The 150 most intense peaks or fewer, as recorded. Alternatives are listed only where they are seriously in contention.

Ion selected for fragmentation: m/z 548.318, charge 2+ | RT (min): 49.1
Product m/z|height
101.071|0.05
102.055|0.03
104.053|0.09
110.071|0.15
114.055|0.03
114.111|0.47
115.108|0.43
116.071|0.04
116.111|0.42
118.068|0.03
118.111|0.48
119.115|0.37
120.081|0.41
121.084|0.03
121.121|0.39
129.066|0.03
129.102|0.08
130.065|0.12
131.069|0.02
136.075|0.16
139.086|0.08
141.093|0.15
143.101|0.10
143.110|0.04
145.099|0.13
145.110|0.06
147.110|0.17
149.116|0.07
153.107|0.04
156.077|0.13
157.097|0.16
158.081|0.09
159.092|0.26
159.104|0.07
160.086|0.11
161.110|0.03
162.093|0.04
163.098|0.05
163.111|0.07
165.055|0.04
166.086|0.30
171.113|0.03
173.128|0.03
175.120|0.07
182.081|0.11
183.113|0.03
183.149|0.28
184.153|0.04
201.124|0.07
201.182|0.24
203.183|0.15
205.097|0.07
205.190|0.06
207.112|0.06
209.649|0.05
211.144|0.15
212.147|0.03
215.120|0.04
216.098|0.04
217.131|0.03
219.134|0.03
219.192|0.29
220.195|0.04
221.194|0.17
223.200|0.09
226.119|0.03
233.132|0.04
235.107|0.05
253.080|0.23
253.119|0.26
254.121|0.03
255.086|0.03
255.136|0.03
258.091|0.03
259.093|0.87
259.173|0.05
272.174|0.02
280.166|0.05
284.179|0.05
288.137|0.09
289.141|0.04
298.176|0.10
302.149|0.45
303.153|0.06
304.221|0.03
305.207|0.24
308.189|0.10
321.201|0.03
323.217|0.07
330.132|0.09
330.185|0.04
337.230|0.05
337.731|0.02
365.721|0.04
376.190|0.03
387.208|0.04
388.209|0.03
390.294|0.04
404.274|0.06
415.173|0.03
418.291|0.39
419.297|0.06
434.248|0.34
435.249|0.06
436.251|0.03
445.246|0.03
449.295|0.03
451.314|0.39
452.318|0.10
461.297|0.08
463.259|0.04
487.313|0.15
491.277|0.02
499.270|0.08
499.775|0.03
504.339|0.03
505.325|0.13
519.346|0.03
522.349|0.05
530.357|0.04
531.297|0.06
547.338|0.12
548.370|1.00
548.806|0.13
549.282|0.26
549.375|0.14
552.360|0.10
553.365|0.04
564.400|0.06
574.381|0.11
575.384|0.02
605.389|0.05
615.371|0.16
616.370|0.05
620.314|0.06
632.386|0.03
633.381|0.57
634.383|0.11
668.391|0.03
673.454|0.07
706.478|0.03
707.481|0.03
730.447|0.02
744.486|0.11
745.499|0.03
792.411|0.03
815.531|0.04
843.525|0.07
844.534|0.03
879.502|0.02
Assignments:
mz,ion
101.071,immonium Q
114.111,reporter ion
115.108,reporter ion
116.111,reporter ion
118.111,reporter ion
119.115,reporter ion
121.121,reporter ion
166.086,y1
235.107,y2-18
253.119,y2
254.121,y2 13C
390.294,a1
418.291,b1
419.297,b1 13C
445.246,y4-18
463.259,y4
487.313,b2-18
505.325,b2
605.389,a3
615.371,b3-18
616.370,b3-18 13C
633.381,b3
634.383,b3 13C
730.447,b4
815.531,a5
843.525,b5
844.534,b5 13C
Proposed peptide: [iTRAQ8plex]-LSQPLSF
Posterior probability: 95%
Elemental formula: C44[13C]7H82N11[15N]O14
Calculated mass: 1094.6279 Da
Share of listed intensity explained: 30%
Cleavages seen: 6 of 6
Termini: one end was not made by the enzyme
Residues the ladder does not order: none

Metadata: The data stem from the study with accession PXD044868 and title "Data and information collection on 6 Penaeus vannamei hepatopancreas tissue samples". The sample derives from Penaeus vannamei. Sample conditions: material: hepatopancreas; treatment: white spot syndrome virus infection; time: 12 h post infection. Proteins were proteolysed with trypsin. Which instrument? Q Exactive HF.